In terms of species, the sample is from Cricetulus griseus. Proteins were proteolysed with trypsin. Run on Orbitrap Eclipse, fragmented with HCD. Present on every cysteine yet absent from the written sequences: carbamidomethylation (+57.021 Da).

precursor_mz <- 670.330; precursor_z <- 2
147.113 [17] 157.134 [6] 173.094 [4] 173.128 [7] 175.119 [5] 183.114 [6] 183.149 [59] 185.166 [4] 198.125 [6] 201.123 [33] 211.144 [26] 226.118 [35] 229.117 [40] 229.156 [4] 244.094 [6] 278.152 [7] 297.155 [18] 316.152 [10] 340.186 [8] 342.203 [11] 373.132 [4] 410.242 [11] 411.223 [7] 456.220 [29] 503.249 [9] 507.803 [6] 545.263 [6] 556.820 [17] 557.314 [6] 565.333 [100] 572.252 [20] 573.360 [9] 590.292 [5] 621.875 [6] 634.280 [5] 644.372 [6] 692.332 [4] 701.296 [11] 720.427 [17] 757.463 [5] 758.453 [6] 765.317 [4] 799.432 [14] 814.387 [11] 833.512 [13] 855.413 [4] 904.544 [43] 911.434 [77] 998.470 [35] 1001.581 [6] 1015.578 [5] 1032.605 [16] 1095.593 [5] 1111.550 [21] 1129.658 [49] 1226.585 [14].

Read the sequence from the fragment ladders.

The precursor ion (m/z 670.330, charge 2+) has a neutral mass of 1338.645 Da.

y series, reading in from the C-terminus, initial value water plus a proton (19.018):
y1 147.113: +128.095 = K
y2 278.152: +131.039 = M
y4 572.252: +294.100 = a gap that could be F + M(+15.99), or M + Y
y5 701.296: +129.044 = E
y6 814.387: +113.091 = L/I
y7 911.434: +97.047 = P
y8 998.470: +87.036 = S
y9 1111.550: +113.080 = L/I
y10 1226.585: +115.035 = D
Last y ion to MH+: 113.07 = L/I

We read the b series from the N-terminus, starting from a proton (1.007):
b2 229.117: +228.110 = a gap that could be D + L/I, or E + V, or M + P
b3 342.203: +113.086 = L/I

Together the steps give LDLSPLE[294.100 Da]MK, with each open stretch written as its mass. Leu and Ile weigh the same, so both are written L.

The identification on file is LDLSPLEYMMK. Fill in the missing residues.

- YM: calculated 294.104, observed 294.100
Whole peptide: calculated 1338.656 Da, measured 1338.645.

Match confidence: 0.99
Annotated peaks: 147.113 -> y1 | 201.123 -> a2 | 229.117 -> b2 | 278.152 -> y2 | 316.152 -> int(DLS) | 340.186 -> int(PLE) | 342.203 -> b3 | 411.223 -> b4-H2O | 456.220 -> y7(2+) | 503.249 -> int(PLEY) | 572.252 -> y4 | 701.296 -> y5 | 814.387 -> y6 | 911.434 -> y7 | 998.470 -> y8 | 1111.550 -> y9 | 1226.585 -> y10